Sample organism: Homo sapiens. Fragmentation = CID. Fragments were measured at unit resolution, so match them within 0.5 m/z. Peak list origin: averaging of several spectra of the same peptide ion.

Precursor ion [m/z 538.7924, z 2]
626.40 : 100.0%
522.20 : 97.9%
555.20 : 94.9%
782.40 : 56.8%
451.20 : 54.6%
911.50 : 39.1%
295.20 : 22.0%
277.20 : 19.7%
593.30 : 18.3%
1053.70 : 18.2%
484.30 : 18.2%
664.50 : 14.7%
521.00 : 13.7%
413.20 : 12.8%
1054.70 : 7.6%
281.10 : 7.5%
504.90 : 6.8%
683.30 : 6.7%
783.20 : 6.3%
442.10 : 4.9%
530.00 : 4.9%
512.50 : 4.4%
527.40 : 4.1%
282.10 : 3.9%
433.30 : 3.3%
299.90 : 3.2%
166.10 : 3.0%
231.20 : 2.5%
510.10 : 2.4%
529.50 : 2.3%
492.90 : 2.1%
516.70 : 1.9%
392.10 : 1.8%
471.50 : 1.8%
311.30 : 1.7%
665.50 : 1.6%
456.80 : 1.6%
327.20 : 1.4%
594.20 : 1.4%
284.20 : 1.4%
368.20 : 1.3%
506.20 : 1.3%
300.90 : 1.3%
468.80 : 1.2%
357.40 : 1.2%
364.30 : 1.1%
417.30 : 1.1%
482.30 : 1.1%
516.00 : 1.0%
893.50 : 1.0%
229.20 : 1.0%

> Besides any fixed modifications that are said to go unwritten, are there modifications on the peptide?
No, none to report.

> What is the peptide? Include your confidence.
WLLAAAGVEF, 98%

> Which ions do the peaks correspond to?
y1 166.10 | y2-18 277.20 | y2 295.20 | b3 413.20 | y4-18 433.30 | y4 451.20 | b4 484.30 | y5 522.20 | a5 527.40 | p-18^2 530.00 | b5 555.20 | y6 593.30 | y6+i 594.20 | b6 626.40 | y7 664.50 | b7 683.30 | b8 782.40 | b9-18 893.50 | b9 911.50

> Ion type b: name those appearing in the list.
b3, b4, b5, b6, b7, b8 and b9.

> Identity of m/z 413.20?
At m/z 413.20: b3, corresponding to the first 3 residues (WLL), charge 1+.

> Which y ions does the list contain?
y1, y2, y4, y5, y6 and y7.

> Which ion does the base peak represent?
Identity of m/z 626.40: b6 - the first 6 residues (WLLAAA), charge 1+.